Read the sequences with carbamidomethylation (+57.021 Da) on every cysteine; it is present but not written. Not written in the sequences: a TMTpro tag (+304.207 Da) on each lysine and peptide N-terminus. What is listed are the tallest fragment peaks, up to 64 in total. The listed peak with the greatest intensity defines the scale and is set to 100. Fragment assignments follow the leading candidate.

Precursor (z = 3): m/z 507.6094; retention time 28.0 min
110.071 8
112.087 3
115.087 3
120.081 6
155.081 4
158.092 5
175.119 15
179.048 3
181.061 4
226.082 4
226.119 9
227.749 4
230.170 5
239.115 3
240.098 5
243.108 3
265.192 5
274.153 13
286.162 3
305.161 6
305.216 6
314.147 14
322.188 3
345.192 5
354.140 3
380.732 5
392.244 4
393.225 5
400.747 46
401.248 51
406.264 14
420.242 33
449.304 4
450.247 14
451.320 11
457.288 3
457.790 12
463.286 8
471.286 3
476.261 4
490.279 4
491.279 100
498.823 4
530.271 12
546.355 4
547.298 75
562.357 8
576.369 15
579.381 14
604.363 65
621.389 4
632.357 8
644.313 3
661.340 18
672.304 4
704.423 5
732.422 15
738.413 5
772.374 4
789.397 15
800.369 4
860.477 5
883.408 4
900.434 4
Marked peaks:
175.119	y1 +R
322.188	y2 +F
393.225	y3 +A
450.247	y4 +G
547.298	y5 +P
274.153	y5^2+
661.340	y6 +N
789.397	y7 +Q
420.242	b1 +D
491.279	b2 +A
604.363	b3 +L
732.422	b4 +Q
860.477	b5 +Q
158.092	y1-NH3
305.161	y2-NH3
530.271	y5-NH3
644.313	y6-NH3
772.374	y7-NH3
900.434	y8-NH3
392.244	a1
463.286	a2
576.369	a3
704.423	a4
155.081	internal-PG
226.119	internal-PGA
243.108	internal-QN
112.087	R-NH3 immonium
120.081	F immonium
305.216	cleaved tag
First choice: DALQQNPGAFR
Est. probability: 0.99
Next best: none in contention
Formula: C60[13C]7H106N18[15N]2O20
Calculated monoisotopic mass: 1519.8068 Da
Bond coverage: 10 of 10
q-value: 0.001
Precursor neutral mass: 1519.806 Da

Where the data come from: The sample was prepared from Homo sapiens. Sample conditions: material: cells. Protein digestion was performed with trypsin. The fragmentation method was HCD.